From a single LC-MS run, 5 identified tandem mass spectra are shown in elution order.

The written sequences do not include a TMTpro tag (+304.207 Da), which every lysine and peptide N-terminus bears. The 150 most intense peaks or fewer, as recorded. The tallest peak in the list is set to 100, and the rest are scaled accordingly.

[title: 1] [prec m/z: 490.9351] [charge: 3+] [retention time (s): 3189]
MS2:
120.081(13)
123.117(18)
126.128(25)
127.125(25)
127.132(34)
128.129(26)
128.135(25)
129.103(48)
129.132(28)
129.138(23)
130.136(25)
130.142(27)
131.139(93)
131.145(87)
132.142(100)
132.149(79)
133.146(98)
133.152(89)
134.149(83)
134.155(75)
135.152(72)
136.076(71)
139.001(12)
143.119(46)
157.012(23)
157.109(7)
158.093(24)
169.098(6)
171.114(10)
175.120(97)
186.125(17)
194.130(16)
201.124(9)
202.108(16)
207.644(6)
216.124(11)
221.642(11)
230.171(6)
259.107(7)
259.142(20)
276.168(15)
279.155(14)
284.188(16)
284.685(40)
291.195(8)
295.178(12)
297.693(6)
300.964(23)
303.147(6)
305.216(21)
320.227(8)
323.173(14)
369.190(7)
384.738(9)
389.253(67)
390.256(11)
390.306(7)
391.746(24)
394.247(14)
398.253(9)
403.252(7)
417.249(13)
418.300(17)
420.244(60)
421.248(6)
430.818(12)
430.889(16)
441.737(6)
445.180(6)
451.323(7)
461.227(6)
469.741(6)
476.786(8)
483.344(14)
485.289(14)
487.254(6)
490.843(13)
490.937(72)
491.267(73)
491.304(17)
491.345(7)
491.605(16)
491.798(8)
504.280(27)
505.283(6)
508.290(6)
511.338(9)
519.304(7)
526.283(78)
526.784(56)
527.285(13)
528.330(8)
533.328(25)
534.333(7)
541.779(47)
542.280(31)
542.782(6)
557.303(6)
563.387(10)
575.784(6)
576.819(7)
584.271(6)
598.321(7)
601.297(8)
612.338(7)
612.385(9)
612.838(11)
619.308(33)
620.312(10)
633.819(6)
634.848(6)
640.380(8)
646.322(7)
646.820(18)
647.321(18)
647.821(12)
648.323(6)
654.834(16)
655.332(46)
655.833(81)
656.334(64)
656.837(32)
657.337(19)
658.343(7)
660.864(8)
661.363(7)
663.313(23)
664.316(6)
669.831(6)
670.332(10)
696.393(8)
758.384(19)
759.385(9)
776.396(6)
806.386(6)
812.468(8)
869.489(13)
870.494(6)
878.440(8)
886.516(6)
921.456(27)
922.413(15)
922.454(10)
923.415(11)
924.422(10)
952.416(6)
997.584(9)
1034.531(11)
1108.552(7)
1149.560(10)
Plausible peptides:
  DIYRDDITR: 0.99
Cleavages seen: 8 of 8
Protein: Msx2-interacting protein (Spen, Q62504)
Location: 218-226
Order not fixed by the main ion series: none
Marked peaks:
reporter	132.142
reporter	133.146
y1	175.120
reporter	131.139
reporter	133.152
reporter	131.145
reporter	134.149
reporter	132.149
y8^2+	526.283
reporter	134.155
precursor^3+ M+1	491.267
precursor^3+	490.937
reporter	135.152
immonium Y	136.076
y3	389.253
b1	420.244
y8^2+ M+1	526.784
b6^2+	541.779
reporter	127.132
y5	619.308
b6^2+ M+1	542.280
reporter	129.132
y7-17	921.456
reporter	130.142
y4	504.280
reporter	128.129
reporter	130.136
reporter	128.135
reporter	127.125
reporter	126.128
b2	533.328
y1-17	158.093
reporter	129.138
cleaved tag	305.216
y2-17	259.142
y6-17	758.384
y3-18^2+	186.125
precursor^3+ M+2	491.605
y2	276.168
y8^2+ M+2	527.285
y8-17	1034.531
y3 M+1	390.256
y7-17 M+1	922.454
y5 M+1	620.312
y6-17 M+1	759.385
b3	696.393
y5-18	601.297
b2 M+1	534.333
y1-18	157.109
b7^2+	598.321
y7^2+	469.741
y7-17^2+	461.227
b1 M+1	421.248
y4 M+1	505.283
b6^2+ M+2	542.782
y4-17	487.254

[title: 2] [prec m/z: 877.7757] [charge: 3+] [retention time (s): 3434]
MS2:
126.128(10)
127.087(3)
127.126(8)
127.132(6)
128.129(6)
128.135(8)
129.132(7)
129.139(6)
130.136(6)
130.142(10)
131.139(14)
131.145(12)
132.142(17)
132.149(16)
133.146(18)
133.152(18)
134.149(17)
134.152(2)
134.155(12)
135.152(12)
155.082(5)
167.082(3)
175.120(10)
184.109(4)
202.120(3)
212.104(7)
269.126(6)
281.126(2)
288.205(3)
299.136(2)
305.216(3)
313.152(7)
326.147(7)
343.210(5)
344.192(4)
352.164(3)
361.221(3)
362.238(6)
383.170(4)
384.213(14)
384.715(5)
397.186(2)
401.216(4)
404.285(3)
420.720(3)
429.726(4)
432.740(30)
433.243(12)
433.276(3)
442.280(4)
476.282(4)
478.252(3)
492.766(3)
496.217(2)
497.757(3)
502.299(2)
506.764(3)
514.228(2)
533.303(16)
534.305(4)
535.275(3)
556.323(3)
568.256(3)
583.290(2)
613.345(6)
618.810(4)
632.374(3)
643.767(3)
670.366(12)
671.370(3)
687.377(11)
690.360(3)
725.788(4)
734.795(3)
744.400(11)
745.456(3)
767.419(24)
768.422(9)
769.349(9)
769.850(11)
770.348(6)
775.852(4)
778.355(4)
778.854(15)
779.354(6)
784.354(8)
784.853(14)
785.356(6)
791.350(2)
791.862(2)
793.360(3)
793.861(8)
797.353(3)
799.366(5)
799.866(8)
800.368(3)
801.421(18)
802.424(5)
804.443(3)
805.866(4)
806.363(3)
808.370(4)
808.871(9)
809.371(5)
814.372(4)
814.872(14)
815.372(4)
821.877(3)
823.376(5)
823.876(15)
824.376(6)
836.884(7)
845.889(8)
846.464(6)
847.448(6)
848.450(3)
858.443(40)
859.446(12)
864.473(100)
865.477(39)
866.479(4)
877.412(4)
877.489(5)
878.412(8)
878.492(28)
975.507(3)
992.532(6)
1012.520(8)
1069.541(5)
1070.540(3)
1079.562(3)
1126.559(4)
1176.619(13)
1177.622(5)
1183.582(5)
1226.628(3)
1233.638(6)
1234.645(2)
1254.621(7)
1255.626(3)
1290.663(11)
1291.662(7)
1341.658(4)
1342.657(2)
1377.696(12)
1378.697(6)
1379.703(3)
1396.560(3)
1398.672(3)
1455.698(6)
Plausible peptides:
  GGGGPGGGGPGGGGASGGPSQPPGGGGPGIR: 0.99
Cleavages seen: 25 of 30
Protein: Far upstream element-binding protein 2 (Khsrp, Q3U0V1)
Location: 41-71
Order not fixed by the main ion series: P5-G6, P10-G11, P28-G29
Marked peaks:
y10	864.473
b9	858.443
y10 M+1	865.477
y10^2+	432.740
y9	767.419
b8	801.421
reporter	133.152
reporter	133.146
reporter	134.149
reporter	132.142
b4	533.303
reporter	132.149
y9^2+	384.213
reporter	131.139
y13	1176.619
b9 M+1	859.446
reporter	131.145
y16	1377.696
y8	670.366
reporter	135.152
reporter	134.155
y10^2+ M+1	433.243
b7	744.400
b6	687.377
y15	1290.663
reporter	130.142
reporter	126.128
y1	175.120
y9 M+1	768.422
b11	1012.520
reporter	128.135
reporter	127.126
internal GGP	212.104
internal PSQ	313.152
internal PGGGG	326.147
b15	1254.621
reporter	129.132
y15 M+1	1291.662
reporter	128.129
reporter	129.139
y7	613.345
y11	992.532
y16 M+1	1378.697
reporter	130.136
y14	1233.638
b1	362.238
reporter	127.132
b18	1455.698
internal GGGP	269.126
y10-17	847.448
y13 M+1	1177.622
internal GP	155.082
b14	1183.582
b12	1069.541
y9^2+ M+1	384.715
b8 M+1	802.424
b16	1341.658
y4	442.280
b4 M+1	534.305
b3	476.282
b13	1126.559
y10 M+2	866.479
y11-17	975.507
b17	1398.672
y10-17 M+1	848.450
y2	288.205
a15	1226.628
y16 M+2	1379.703
y8 M+1	671.370
y12	1079.562
b15 M+1	1255.626
y6	556.323
cleaved tag	305.216
b12 M+1	1070.540
internal GP-28	127.087
reporter	134.152
b16 M+1	1342.657
y14 M+1	1234.645
internal PGGGGA	397.186
internal SGGP	299.136

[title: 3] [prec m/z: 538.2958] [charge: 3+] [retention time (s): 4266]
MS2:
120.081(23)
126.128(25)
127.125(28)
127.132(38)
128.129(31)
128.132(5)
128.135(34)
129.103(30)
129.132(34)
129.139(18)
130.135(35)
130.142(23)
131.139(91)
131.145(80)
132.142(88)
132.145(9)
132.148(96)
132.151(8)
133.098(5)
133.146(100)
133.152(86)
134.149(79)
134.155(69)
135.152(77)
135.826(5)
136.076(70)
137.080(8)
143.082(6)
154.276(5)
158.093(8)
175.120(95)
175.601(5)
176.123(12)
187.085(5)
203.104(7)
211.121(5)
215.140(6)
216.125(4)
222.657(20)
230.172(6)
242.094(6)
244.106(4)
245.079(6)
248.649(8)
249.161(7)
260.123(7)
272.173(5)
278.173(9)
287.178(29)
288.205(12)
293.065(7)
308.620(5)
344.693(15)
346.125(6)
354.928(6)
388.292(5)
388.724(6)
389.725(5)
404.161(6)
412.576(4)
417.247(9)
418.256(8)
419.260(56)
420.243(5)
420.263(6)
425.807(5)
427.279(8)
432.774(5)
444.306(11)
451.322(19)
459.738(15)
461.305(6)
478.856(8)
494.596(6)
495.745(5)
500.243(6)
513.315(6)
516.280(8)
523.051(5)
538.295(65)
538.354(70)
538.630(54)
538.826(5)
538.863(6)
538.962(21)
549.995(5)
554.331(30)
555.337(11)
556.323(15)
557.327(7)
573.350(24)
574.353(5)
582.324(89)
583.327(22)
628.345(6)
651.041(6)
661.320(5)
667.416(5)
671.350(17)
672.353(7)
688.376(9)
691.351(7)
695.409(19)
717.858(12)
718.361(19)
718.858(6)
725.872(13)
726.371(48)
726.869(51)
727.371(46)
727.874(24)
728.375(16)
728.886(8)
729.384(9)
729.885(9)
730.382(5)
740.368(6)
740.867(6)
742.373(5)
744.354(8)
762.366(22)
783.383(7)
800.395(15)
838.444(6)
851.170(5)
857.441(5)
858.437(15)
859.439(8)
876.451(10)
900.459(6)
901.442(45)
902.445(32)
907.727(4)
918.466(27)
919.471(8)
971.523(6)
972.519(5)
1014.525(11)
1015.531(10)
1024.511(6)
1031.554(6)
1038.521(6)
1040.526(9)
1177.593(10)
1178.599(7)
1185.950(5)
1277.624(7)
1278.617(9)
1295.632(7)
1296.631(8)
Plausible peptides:
  NYITEDELRR: 0.99
Cleavages seen: 7 of 9
Protein: Alpha-actinin-1 (Actn1, Q7TPR4)
Location: 841-850
Order not fixed by the main ion series: T4-E5, L8-R9
Marked peaks:
reporter	133.146
reporter	132.148
y1	175.120
reporter	131.139
b2	582.324
reporter	132.142
reporter	133.152
reporter	131.145
reporter	134.149
reporter	135.152
immonium Y	136.076
reporter	134.155
precursor^3+	538.295
b1	419.260
precursor^3+ M+1	538.630
y7-17	901.442
reporter	127.132
reporter	130.135
reporter	128.135
reporter	129.132
y7-17 M+1	902.445
reporter	128.129
a2	554.331
y4^2+	287.178
reporter	127.125
y7	918.466
reporter	126.128
y4	573.350
reporter	130.142
b2 M+1	583.327
precursor^3+ M+2	538.962
y3^2+	222.657
b3	695.409
reporter	129.139
y5-17	671.350
y4-17	556.323
y7^2+	459.738
y5^2+	344.693
y6-17	800.395
y1 M+1	176.123
y4-18	555.337
y3	444.306
y8-17	1014.525
y8-17 M+1	1015.531
y9-17	1177.593
y5	688.376
b6	1040.526
reporter	132.145
y4-18^2+	278.173
y7 M+1	919.471
immonium Y M+1	137.080
y1-17	158.093
y3-17	427.279
reporter	132.151
y8^2+	516.280
y9-17 M+1	1178.599
y5-17 M+1	672.353
y4-17 M+1	557.327
internal ED	245.079
b1 M+1	420.263
y8	1031.554
internal TED	346.125
internal IT	215.140
y7-18	900.459
a3	667.416
y4 M+1	574.353
reporter	128.132

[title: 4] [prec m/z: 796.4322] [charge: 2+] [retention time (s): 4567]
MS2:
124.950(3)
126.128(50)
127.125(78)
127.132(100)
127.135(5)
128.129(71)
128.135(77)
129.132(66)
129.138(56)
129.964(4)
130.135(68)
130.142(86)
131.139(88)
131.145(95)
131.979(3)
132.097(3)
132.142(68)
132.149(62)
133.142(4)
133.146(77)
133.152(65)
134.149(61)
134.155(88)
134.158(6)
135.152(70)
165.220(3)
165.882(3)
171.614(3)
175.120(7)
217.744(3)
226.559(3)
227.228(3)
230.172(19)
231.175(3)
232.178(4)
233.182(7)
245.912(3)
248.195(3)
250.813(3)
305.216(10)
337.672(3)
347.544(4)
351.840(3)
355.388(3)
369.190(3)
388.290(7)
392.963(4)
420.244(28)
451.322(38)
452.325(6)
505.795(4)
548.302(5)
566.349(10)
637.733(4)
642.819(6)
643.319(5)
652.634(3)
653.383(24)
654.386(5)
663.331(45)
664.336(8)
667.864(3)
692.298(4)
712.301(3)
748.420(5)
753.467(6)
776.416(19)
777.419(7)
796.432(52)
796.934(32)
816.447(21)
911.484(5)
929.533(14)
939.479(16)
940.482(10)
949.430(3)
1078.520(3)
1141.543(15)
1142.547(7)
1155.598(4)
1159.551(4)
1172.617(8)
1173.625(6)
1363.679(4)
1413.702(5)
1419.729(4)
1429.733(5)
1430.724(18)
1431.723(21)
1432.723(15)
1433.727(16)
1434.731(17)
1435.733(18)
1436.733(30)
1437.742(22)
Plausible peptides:
  DQDLYSDK: 0.99
Cleavages seen: 7 of 7
Protein: Oxysterol-binding protein-related protein 8 (Osbpl8, B9EJ86)
Location: 323-330
Order not fixed by the main ion series: none
Marked peaks:
reporter	127.132
reporter	131.145
reporter	131.139
reporter	134.155
reporter	130.142
reporter	127.125
reporter	128.135
reporter	133.146
reporter	128.129
reporter	135.152
reporter	130.135
reporter	132.142
reporter	129.132
reporter	133.152
reporter	132.149
reporter	134.149
reporter	129.138
precursor^2+	796.432
reporter	126.128
b3	663.331
y1	451.322
precursor^2+ M+1	796.934
b1	420.244
y3	653.383
y4	816.447
b4	776.416
b5	939.479
b7	1141.543
y5	929.533
cleaved tag	305.216
y2	566.349
b5 M+1	940.482
y7	1172.617
b3 M+1	664.336
b4 M+1	777.419
b7 M+1	1142.547
reporter	134.158
y1 M+1	452.325
y7 M+1	1173.625
y3 M+1	654.386
b2	548.302
a4	748.420
reporter	127.135
a5	911.484
reporter	133.142
y7-17	1155.598

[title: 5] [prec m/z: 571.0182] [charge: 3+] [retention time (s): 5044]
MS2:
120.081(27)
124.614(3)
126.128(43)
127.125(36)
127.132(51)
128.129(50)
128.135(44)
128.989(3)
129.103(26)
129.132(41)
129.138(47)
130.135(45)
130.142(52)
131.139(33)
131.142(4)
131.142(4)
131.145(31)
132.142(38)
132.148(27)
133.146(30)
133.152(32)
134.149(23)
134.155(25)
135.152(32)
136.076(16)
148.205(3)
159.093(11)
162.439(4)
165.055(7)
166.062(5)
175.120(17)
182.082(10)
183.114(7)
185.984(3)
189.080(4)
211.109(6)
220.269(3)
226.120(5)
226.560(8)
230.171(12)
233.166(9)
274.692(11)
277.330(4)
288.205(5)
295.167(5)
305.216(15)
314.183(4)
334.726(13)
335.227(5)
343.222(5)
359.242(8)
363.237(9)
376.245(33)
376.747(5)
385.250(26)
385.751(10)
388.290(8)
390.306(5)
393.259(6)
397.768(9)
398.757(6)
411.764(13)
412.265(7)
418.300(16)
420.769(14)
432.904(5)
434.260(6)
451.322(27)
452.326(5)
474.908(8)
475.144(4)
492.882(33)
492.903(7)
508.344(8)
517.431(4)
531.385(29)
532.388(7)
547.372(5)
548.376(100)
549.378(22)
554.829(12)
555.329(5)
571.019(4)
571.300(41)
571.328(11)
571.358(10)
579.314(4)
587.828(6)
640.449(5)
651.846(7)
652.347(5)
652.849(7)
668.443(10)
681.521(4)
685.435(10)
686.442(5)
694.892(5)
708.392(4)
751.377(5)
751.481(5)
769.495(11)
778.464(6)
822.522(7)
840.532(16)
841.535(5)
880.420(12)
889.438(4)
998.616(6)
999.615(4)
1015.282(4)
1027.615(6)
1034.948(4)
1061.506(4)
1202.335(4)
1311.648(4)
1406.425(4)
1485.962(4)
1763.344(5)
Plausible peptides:
  ILHTAWHPK: 0.99
Cleavages seen: 8 of 8
Protein: Serine/threonine-protein phosphatase 2A 55 kDa regulatory subunit B alpha isoform (Ppp2r2a, Q6P1F6)
Location: 419-427
Order not fixed by the main ion series: none
Marked peaks:
y2	548.376
reporter	130.142
reporter	127.132
reporter	128.129
reporter	129.138
reporter	130.135
reporter	128.135
reporter	126.128
reporter	129.132
reporter	132.142
reporter	127.125
b4-18^2+	376.245
reporter	131.139
reporter	133.152
reporter	135.152
reporter	131.145
reporter	133.146
b2	531.385
reporter	132.148
y1	451.322
b4^2+	385.250
reporter	134.155
reporter	134.149
y2 M+1	549.378
b1	418.300
b5	840.532
cleaved tag	305.216
b5^2+	420.769
b3^2+	334.726
b5-18^2+	411.764
y2^2+	274.692
b4	769.495
immonium W	159.093
b4^2+ M+1	385.751
y3	685.435
b3	668.443
b5-18	822.522
b5-18^2+ M+1	412.265
b2 M+1	532.388
a1	390.306
b3^2+ M+1	335.227
a3	640.449
b4-18	751.481
y1 M+1	452.326
b5 M+1	841.535
y3 M+1	686.442
b4-18^2+ M+1	376.747
y3^2+	343.222
reporter	131.142
reporter	131.142
precursor^3+	571.019

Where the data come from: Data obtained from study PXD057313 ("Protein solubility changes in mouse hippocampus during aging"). Sample origin: Mus musculus. Conditions of this sample: run type: fraction series; material: hippocampus; fraction: 27. Protease for the digest: trypsin. Acquisition details: instrument Orbitrap Exploris 480, fragmentation HCD.